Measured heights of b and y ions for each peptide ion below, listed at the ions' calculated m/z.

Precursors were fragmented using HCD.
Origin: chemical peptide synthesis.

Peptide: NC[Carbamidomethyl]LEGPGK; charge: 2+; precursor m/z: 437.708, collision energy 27
147.113 23 y1
204.134 3 y2
275.081 52 b2
301.187 20 y3
358.208 63 y4
380.687 20 y7++
388.165 12 b3
487.251 81 y5
600.335 100 y6
760.366 23 y7

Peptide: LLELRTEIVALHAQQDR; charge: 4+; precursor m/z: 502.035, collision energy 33
175.119 24 y1
227.175 14 b2
290.146 3 y2
356.218 1 b3
377.683 65 y6++
418.204 7 y3
428.250 3 b7++
434.225 9 y7++
469.744 10 y8++
512.946 1 y13+++
519.278 7 y9++
546.263 29 y4
550.641 34 y14+++
575.820 3 y10++
593.655 85 y15+++
617.300 100 y5
631.350 58 y16+++
690.865 1 y12++
754.359 59 y6
855.493 16 b7
867.443 15 y7
938.480 15 y8
968.578 1 b8
1037.549 1 y9
1138.683 18 b10

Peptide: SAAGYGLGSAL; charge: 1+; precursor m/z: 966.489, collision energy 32
132.102 10 y1
159.076 54 b2
203.139 47 y2
230.114 36 b3
287.135 100 b4
290.171 21 y3
347.193 31 y4
450.198 38 b5
460.277 36 y5
507.220 78 b6
517.298 51 y6
620.304 47 b7
677.325 25 b8
680.361 24 y7
737.383 11 y8
764.357 10 b9
808.420 9 y9
835.394 13 b10

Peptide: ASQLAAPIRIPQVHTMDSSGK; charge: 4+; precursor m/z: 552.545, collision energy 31
147.113 33 y1
159.076 27 b2
204.134 7 y2
287.135 14 b3
378.198 20 y4
400.219 10 b4
431.690 15 y8++
555.963 83 y15+++
579.642 54 y16+++
603.321 100 y17+++
624.266 6 y6
641.016 82 y18+++
712.713 7 y20+++
725.313 22 y7
728.372 5 y13++
833.441 46 y15++
862.372 9 y8
868.959 19 y16++
904.478 34 y17++

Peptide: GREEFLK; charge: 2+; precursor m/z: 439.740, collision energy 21
147.113 59 y1
214.130 2 b2
260.197 11 y2
310.145 2 b5++
343.172 3 b3
366.687 2 b6++
407.265 11 y3
472.215 19 b4
536.308 3 y4
619.283 41 b5
665.350 4 y5
732.367 100 b6

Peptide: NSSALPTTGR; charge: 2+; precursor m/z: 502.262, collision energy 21
175.119 3 y1
202.082 32 b2
266.148 3 y5++
289.114 4 b3
360.151 17 b4
445.241 14 y9++
473.235 27 b5
531.289 100 y5
644.373 26 y6
715.410 24 y7
802.442 30 y8

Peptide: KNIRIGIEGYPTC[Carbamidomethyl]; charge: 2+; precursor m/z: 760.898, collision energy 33
179.048 52 y1
243.145 2 b2
280.096 42 y2
356.229 2 b3
377.149 100 y3
462.785 1 b8++
491.296 5 b9++
512.330 7 b4
540.212 4 y4
572.827 7 b10++
621.354 3 b11++
625.414 2 b5
671.878 2 b12++
682.436 2 b6
795.520 5 b7
924.562 13 b8
981.584 19 b9
1144.647 58 b10
1165.567 3 y10
1278.651 3 y11
1342.748 2 b12
1392.694 4 y12

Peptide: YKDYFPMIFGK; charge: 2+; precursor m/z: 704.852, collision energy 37
147.113 31 y1
204.134 59 y2
292.166 28 b2
351.203 98 y3
407.193 34 b3
464.287 38 y4
570.256 4 b4
595.327 8 y5
623.320 6 y10++
692.380 100 y6
717.324 5 b5
839.448 23 y7
945.417 5 b7
1002.512 12 y8
1058.502 3 b8
1117.539 19 y9

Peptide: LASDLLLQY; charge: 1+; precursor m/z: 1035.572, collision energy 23
185.128 1 b2
272.160 1 b3
310.140 7 y2
387.187 7 b4
423.224 8 y3
500.271 32 b5
536.308 10 y4
613.356 100 b6
649.392 3 y5
726.440 81 b7
764.419 1 y6
851.451 4 y7
854.498 65 b8
922.488 1 y8